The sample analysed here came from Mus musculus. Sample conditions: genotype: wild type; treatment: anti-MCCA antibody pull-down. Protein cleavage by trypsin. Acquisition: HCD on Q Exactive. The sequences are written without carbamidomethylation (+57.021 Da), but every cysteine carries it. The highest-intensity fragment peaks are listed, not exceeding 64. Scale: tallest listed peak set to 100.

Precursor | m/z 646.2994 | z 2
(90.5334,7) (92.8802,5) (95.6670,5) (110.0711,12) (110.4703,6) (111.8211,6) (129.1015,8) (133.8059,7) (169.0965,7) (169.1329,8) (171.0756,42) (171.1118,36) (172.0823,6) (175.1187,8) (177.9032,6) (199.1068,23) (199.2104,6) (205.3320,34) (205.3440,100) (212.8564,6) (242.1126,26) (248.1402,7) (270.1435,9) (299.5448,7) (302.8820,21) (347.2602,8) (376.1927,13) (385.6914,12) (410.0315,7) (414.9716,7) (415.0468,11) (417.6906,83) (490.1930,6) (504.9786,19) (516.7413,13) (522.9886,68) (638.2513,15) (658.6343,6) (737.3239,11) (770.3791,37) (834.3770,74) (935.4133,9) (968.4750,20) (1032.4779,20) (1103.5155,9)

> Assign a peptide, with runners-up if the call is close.
STAPTPVM[Oxidation]DNSR [99%]

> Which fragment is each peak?
417.6906: y7++, 834.3770: y7, 171.0756: b2-H2O, 770.3791: y7-CH4SO, 242.1126: b3-H2O, 968.4750: y9-CH4SO, 1032.4779: y9, 638.2513: y5, 516.7413: y9++, 376.1927: y3, 385.6914: y7-CH4SO++, 737.3239: y6, 1103.5155: y10, 270.1435: internal TAP, 935.4133: y8, 175.1187: y1

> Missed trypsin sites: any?
The peptide contains none.